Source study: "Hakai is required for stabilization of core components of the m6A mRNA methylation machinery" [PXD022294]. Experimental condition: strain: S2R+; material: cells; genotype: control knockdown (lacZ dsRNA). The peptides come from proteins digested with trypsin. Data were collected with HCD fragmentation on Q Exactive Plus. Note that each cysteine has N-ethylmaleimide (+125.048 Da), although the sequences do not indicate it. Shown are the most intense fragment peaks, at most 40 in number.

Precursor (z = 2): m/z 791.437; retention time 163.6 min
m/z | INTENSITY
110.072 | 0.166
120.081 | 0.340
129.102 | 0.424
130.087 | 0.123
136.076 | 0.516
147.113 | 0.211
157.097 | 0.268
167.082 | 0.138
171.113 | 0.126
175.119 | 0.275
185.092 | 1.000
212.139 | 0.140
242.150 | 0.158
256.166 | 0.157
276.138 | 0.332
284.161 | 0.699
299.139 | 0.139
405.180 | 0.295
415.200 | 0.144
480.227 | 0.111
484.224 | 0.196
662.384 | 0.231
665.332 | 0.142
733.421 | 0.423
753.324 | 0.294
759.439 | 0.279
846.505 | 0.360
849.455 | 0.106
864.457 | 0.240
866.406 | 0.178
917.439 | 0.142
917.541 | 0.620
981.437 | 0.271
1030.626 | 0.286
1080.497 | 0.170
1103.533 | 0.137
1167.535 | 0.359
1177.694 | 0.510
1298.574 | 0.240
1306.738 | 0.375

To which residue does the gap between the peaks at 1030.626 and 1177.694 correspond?
It works out to 147.068, which fits phenylalanine (F) (residue mass 147.068).

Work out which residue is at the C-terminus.
Arginine [R].

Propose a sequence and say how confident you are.
M[Oxidation]KEFLALASSSLLR [near certain]

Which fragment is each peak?
y(1) (175.119), y(6) (662.384), y(7) (733.421), y(8) (846.505), y(9) (917.541), y(10) (1030.626), y(11) (1177.694), y(12) (1306.738), b(2) (276.138), b(3) (405.180), b(5) (665.332), b(7) (849.455), b(2)-CH4SO (212.139), precursor-CH4SO++ (759.439), internal ALA (256.166), immonium F (120.081)

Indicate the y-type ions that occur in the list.
y1, y6, y7, y8, y9, y10, y11 and y12.

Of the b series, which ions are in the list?
b2, b3, b5 and b7.

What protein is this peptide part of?
Membrane-associated protein Hem (Hem, P55162), residues 1051 to 1064.

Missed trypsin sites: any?
The enzyme failed to cut after K2, giving a count of 1.